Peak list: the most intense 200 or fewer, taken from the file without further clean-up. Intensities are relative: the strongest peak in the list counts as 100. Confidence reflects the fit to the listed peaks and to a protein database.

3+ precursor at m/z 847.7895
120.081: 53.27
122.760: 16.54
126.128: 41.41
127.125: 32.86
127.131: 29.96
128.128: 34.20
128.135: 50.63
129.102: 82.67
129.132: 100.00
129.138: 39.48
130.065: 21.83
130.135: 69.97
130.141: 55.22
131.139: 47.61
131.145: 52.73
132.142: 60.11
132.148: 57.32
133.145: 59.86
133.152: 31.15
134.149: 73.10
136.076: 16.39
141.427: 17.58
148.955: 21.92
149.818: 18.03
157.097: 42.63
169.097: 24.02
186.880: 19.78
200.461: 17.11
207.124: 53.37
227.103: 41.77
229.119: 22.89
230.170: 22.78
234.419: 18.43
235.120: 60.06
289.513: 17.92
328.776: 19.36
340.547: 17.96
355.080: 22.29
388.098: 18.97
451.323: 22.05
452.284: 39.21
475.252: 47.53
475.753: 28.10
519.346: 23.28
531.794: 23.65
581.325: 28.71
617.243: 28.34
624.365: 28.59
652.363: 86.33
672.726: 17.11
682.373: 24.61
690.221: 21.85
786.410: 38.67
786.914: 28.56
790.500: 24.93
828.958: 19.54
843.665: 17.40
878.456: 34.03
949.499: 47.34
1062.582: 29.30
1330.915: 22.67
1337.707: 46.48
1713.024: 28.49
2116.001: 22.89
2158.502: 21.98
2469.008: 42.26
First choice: [TMTpro]-FEAPEALFQPHLINVEGVGVA
Estimated probability: 90%
Other candidates: none in contention
Chemical formula: C112[13C]7H182N26[15N]2O33
Error: -5.2 ppm
Matched intensity: 55%
Bond coverage: 8 of 20
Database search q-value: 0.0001
Protein: Actin-related protein 2 (ACTR2, P61160)
Location: 259-279
Termini: one end was not made by the enzyme
Peak annotations: immonium F (120.081) | reporter ion (126.128) | reporter ion (127.125) | reporter ion (127.131) | reporter ion (128.128) | reporter ion (128.135) | reporter ion (129.132) | reporter ion (129.138) | reporter ion (130.135) | reporter ion (130.141) | reporter ion (131.139) | reporter ion (131.145) | reporter ion (132.142) | reporter ion (132.148) | reporter ion (133.145) | reporter ion (133.152) | reporter ion (134.149) | b1 (452.284) | b2 (581.325) | a3 (624.365) | b3 (652.363) | b11++ (786.410) | b11++ M+1 (786.914) | b5 (878.456) | b6 (949.499) | b7 (1062.582) | b9 (1337.707)

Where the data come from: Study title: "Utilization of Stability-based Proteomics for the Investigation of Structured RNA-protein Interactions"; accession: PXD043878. The sample analysed here came from Homo sapiens. Sample conditions: strain: LNCaP; material: nuclear lysate. The sample was digested using trypsin. Peptides were fragmented with HCD and the spectra were recorded on Orbitrap Exploris 480.